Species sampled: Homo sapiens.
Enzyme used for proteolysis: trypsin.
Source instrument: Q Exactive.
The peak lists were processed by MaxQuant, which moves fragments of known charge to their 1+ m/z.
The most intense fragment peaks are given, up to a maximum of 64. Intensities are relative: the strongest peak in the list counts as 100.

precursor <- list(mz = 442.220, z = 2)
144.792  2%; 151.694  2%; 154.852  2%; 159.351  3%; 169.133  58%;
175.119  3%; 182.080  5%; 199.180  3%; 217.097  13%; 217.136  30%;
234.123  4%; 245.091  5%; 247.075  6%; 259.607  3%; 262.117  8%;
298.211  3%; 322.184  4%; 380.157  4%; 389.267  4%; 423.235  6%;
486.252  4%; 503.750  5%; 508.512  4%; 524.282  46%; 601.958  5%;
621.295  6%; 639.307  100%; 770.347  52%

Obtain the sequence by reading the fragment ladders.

The precursor, m/z 442.220 with charge state 2+, has neutral mass 882.425 Da.

y series, reading in from the C-terminus, initial value water plus a proton (19.018):
y1 175.119: +156.101 = R
y2 322.184: +147.065 = F
y3 423.235: +101.051 = T
y4 524.282: +101.047 = T
y5 639.307: +115.025 = D
y6 770.347: +131.040 = M
Step from the last y ion to MH+: 113.09 = L/I

The peptide comes out as LMDTTFR, calculated mass 882.427 Da. These steps cannot tell L from I.

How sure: almost certain
Fragment annotation: 175.119 (y1) | 217.136 (a2) | 247.075 (int. MD) | 322.184 (y2) | 423.235 (y3) | 524.282 (y4) | 621.295 (y5-H2O) | 639.307 (y5) | 770.347 (y6)